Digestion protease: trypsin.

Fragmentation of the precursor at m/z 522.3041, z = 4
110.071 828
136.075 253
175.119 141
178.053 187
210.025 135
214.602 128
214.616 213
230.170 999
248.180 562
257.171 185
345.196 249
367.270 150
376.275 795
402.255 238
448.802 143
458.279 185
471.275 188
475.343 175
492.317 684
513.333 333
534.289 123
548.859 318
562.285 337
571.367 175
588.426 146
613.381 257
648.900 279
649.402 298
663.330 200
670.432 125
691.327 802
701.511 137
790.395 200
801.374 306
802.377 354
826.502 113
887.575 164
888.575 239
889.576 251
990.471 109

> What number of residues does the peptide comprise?
12 amino acid residues.

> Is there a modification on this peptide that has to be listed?
Yes (a TMT 6/10/11-plex tag on the N-terminus, carbamidomethylation on C3, a TMT 6/10/11-plex tag on K11 and a TMT 6/10/11-plex tag on K12).

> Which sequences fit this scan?
(tmt)-TAC(cam)EVAEISYK(tmt)K(tmt) (90%)

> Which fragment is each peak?
230.170 (intact tag) | 691.327 (b4) | 376.275 (y1) | 492.317 (y4(2+)) | 562.285 (b3) | 548.859 (y5(2+)) | 649.402 (y7(2+) M+1) | 648.900 (y7(2+)) | 613.381 (y6(2+)) | 136.075 (immonium Y) | 402.255 (b2) | 663.330 (a4) | 790.395 (b5) | 367.270 (y2(2+)) | 448.802 (y3(2+)) | 534.289 (a3) | 990.471 (b7)